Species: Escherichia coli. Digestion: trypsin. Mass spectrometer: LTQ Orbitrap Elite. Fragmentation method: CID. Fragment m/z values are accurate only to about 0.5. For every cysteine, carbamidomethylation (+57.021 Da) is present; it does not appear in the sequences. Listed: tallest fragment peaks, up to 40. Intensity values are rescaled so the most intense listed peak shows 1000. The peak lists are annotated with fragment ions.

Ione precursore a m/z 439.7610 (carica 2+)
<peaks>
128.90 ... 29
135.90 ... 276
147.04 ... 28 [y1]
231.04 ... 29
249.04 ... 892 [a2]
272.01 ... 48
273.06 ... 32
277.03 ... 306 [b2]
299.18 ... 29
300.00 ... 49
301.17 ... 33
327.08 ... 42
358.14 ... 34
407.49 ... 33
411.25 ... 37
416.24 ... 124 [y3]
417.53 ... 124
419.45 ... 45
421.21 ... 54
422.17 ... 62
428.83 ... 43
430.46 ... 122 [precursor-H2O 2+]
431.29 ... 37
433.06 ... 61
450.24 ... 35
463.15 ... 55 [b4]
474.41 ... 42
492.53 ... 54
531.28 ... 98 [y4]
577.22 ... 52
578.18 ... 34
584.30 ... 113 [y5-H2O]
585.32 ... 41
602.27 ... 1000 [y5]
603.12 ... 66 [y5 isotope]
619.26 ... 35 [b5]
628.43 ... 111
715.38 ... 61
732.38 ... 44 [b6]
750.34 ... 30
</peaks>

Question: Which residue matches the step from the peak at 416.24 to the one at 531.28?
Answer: That is a gap of 115.04, so it matches aspartate (D) (residue mass 115.03).

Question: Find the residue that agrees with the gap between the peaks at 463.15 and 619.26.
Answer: Observed difference: 156.11. Matching residue: arginine (R). Residue mass: 156.10.

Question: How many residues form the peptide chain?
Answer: Residue count: 7.

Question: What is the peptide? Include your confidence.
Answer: YLADRLK
Estimated confidence: very high

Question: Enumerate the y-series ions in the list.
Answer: y1, y3, y4 and y5.

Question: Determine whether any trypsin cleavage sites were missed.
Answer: Cleavage was missed after R5, for a total of 1.